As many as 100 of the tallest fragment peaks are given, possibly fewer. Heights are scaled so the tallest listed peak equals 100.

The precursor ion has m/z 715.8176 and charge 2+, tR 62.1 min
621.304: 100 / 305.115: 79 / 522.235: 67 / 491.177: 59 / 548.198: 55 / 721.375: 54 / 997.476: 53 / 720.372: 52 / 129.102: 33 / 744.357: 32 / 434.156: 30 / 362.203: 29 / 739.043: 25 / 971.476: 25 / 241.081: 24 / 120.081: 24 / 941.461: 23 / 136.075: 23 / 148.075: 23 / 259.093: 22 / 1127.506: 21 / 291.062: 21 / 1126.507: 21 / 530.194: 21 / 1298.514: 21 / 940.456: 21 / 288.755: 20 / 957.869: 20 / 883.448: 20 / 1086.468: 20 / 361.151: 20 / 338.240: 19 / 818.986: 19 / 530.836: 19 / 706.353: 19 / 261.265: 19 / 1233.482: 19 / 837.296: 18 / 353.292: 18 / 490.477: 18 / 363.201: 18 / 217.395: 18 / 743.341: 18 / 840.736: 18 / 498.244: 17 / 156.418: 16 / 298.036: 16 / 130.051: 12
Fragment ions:
  120.08 imm F
  129.10 y1-H2O
  136.08 imm Y
  148.08 a1
  241.08 int EE-H2O
  259.09 int EE
  305.12 b2
  362.20 y3
  434.16 b3
  491.18 b4
  522.24 y4
  530.19 b5-H2O
  548.20 b5
  621.30 y5
  720.37 y6
  940.46 y8
  941.46 y8 13C
  997.48 y9
Rank 1: [Formyl]-FEEGGYVVC[Carbamidomethyl]NTK (confidence 90%)
Theoretical neutral mass: 1429.6184 Da | Precursor error: +1.6 ppm | Bond coverage: 8 of 11 | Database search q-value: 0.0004 | From protein: Galectin-9 (Lgals9, O08573) | Organism: Mus musculus | Precursor neutral mass: 1429.621 Da

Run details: Organism: Mus musculus. Recorded for this sample: strain: CD-1 IGS. Protease: trypsin. The instrument in this experiment was Orbitrap Fusion.